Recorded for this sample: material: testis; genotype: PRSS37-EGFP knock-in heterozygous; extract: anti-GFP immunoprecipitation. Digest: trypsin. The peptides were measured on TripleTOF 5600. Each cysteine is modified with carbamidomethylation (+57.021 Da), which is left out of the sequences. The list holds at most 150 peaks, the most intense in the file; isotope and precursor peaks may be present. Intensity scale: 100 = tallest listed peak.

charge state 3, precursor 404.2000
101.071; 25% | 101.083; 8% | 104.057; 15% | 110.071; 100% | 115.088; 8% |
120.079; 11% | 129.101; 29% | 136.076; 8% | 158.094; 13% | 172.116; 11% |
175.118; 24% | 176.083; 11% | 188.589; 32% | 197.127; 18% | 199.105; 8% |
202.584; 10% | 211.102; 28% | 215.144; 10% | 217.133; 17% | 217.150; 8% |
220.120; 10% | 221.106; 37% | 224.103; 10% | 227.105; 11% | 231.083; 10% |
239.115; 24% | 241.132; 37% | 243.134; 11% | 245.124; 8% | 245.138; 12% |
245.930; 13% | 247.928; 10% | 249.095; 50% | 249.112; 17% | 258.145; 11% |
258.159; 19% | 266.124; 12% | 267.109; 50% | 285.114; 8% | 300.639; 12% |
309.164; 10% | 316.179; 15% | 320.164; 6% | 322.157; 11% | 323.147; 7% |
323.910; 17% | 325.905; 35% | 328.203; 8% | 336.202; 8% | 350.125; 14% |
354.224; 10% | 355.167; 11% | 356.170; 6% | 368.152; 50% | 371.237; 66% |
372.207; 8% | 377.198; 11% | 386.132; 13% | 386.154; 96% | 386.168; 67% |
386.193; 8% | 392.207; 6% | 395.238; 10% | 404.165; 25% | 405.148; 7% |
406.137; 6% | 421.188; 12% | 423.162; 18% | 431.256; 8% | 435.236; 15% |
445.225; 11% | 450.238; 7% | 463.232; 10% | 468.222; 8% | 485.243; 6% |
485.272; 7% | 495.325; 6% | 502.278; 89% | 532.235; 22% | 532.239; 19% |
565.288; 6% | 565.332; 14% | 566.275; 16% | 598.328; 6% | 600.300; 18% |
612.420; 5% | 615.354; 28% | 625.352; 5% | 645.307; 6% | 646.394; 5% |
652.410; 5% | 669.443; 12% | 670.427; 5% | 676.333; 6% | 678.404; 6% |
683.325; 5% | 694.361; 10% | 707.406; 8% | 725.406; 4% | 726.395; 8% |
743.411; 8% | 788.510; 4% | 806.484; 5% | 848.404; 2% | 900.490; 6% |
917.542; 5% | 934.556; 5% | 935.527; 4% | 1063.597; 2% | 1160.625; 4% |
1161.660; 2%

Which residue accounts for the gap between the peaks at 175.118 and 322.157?
The gap is 147.039, which matches methionine (M) with oxidation, residue mass 147.035.

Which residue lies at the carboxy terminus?
R, that is, arginine.

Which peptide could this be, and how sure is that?
1. HEHQLMLM(ox)R 98%

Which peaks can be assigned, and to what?
110.07 immonium H, 386.15 b3-18, 502.28 y4-64, 371.24 y3-64, 249.10 b2-18, 267.11 b2, 101.07 immonium Q, 175.12 y1, 239.12 a2, 532.24 b4, 566.28 y4, 435.24 y3, 158.09 y1-17, 322.16 y2, 445.23 b7^2, 202.58 b3^2, 645.31 b5

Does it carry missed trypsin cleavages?
There are none.

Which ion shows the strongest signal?
The ion immonium H accounts for m/z 110.071: the immonium ion of histidine.